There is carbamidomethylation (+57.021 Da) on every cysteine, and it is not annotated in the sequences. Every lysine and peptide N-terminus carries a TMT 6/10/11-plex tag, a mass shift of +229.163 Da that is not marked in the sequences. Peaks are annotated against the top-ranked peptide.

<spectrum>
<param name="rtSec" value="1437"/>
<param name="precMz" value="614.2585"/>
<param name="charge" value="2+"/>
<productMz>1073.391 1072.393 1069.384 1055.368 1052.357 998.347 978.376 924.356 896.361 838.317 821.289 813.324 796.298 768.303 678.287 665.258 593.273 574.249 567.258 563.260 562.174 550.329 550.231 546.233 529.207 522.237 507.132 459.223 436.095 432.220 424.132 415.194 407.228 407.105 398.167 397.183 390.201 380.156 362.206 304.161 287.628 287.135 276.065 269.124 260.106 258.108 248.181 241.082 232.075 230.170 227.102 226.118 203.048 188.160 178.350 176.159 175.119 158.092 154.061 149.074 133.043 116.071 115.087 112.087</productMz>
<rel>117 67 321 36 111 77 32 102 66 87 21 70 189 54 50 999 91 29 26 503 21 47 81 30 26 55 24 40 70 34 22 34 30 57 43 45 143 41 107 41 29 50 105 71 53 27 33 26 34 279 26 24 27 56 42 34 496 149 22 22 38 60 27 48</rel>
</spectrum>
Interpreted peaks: 175.119 y1 +R | 304.161 y2 +E | 432.220 y3 +Q | 563.260 y4 +M | 678.287 y5 +D | 838.317 y6 +C | 390.201 b1 +C | 550.231 b2 +C | 665.258 b3 +D | 796.298 b4 +M | 924.356 b5 +Q | 158.092 y1-NH3 | 287.135 y2-NH3 | 415.194 y3-NH3 | 546.233 y4-NH3 | 821.289 y6-NH3 | 362.206 a1 | 522.237 a2 | 768.303 a4 | 896.361 a5 | 258.108 int QE | 260.106 int MQ | 276.065 int CD | 407.105 int CDM | 112.087 immonium R-NH3 | 133.043 immonium C(cam) | 230.170 intact tag
First choice: CCDMQER
Match confidence: very high, 99%
Other candidates: none
Molecular formula: C43[13C]4H79N14[15N]O17S3
Intensity explained: 67%
Bond coverage: 6 of 6
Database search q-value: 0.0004
Order not fixed by the main ion series: none

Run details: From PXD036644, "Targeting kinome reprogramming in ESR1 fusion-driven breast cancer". Species in the dataset: Homo sapiens and Mus musculus. The sample: material: patient-derived xenograft tumor; clinical group: ER-positive breast cancer; fraction: 05. Peptides were produced with trypsin as the protease. The spectra come from LTQ Orbitrap, and fragmentation was by HCD.